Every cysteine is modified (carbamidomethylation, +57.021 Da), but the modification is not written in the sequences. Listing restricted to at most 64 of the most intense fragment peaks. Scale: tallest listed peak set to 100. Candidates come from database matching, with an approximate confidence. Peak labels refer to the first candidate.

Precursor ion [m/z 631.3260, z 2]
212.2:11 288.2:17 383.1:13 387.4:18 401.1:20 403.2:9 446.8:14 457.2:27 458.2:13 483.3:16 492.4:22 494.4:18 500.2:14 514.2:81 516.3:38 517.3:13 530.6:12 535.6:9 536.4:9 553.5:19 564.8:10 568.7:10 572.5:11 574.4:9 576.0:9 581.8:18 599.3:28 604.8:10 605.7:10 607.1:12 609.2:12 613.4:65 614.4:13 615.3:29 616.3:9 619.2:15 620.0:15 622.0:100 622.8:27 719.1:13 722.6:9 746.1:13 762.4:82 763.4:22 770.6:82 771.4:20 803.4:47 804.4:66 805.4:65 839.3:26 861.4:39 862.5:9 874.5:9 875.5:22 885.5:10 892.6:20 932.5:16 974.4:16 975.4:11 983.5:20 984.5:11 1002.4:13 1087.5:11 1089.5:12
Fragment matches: 288.2 (y_2 +LR) | 516.3 (y_4 +EV) | 615.3 (y_5 +V) | 762.4 (y_6 +M(+15.99)) | 861.4 (y_7 +V) | 553.5 (y_9^2 +DE) | 581.8 (y_10^2 +G) | 401.1 (b_4) | 500.2 (b_5 +V) | 974.4 (b_9) | 1087.5 (b_10 +L) | 383.1 (b_4-H2O) | 622.0 (prec-H2O^2) | 517.3 (y_4 M+1) | 616.3 (y_5 M+1) | 763.4 (y_6 M+1) | 862.5 (y_7 M+1) | 975.4 (b_9 M+1)
Candidate: VGDEVM(+15.99)VEVLR (0.99)
Chemical formula: C53H92N14O19S | Calculated monoisotopic mass: 1260.6384 Da | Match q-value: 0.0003 | Protein match: PDZ domain-containing protein (KP509_23G008400, A0A8T2RZM7) | Protein's organism: Ceratopteris richardii

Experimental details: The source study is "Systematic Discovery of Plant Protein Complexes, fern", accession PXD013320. The biological material was derived from Ceratopteris richardii. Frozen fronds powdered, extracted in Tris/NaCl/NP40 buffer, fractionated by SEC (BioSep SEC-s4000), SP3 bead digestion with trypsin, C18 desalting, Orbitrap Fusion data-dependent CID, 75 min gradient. Sample details: run type: fraction series; material: frond extract; extract: native extract, size exclusion chromatography. Digest: trypsin. MS/MS acquired on Orbitrap Fusion. Fragment m/z values are accurate only to about 0.5.